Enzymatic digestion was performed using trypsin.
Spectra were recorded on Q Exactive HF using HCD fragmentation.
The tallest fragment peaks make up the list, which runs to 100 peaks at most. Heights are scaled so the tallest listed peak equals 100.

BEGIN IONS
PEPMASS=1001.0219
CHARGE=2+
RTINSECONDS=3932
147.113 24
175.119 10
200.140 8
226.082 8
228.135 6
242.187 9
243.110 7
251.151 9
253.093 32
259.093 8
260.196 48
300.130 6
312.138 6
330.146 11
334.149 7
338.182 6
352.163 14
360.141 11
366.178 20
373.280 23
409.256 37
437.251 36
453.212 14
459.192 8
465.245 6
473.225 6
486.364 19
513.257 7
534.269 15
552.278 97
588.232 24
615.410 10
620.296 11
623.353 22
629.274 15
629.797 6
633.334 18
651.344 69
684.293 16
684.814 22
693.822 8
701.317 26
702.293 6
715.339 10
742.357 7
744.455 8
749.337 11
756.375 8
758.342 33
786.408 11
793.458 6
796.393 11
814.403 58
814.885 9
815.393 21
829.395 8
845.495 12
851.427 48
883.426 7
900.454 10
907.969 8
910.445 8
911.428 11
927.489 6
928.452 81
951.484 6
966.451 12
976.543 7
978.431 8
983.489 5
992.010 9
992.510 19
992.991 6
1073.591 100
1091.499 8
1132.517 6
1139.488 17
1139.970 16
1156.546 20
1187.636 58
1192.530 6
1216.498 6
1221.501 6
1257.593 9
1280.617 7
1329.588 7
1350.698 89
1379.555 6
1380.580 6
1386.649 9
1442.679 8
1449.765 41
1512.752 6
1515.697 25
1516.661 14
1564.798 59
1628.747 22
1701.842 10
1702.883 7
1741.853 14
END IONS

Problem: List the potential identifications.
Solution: VSLHDVYNPMTEELILK
Assignment confidence: 99%
Not ruled out: none

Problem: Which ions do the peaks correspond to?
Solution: 147.11 y(1), 242.19 y(2)-H2O, 251.15 int(LH), 253.09 int(HD), 259.09 int(EE), 260.20 y(2), 312.14 int(PMT-H2O), 330.15 int(PMT), 338.18 int(SLH), 352.16 int(HDV), 360.14 int(TEE), 366.18 int(LHD), 373.28 y(3), 409.26 a(4), 437.25 b(4), 453.21 int(SLHD), 459.19 int(PMTE), 465.25 int(LHDV), 473.23 int(TEEL), 486.36 y(4), 513.26 b(9)^2+, 534.27 b(5)-H2O, 552.28 b(5), 588.23 int(PMTEE), 615.41 y(5), 620.30 b(11)-H2O^2+, 623.35 a(6), 633.33 b(6)-H2O, 651.34 b(6), 684.81 b(12)-H2O^2+, 693.82 b(12)^2+, 701.32 int(PMTEEL), 744.46 y(6), 749.34 b(13)-H2O^2+, 758.34 b(13)^2+, 796.39 b(7)-H2O, 814.40 b(7), 814.89 b(14)^2+, 845.50 y(7), 851.43 y(14)^2+, 900.45 a(8), 907.97 y(15)^2+, 910.45 b(8)-H2O, 911.43 b(8)-NH3, 928.45 b(8), 951.48 y(16)^2+, 976.54 y(8), 992.01 p-H2O^2+, 992.51 p-NH3^2+, 1073.59 y(9), 1156.55 b(10), 1187.64 y(10), 1257.59 b(11), 1350.70 y(11), 1386.65 b(12), 1449.77 y(12), 1515.70 b(13), 1564.80 y(13), 1628.75 b(14), 1701.84 y(14), 1741.85 b(15)

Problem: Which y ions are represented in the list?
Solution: y1, y2, y3, y4, y5, y6, y7, y8, y9, y10, y11, y12, y13, y14, y15 and y16.

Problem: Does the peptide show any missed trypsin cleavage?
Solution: No.

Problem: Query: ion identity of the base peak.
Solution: At m/z 1073.591 the ion is y(9), which denotes the last 9 residues (PMTEELILK), charge 1+.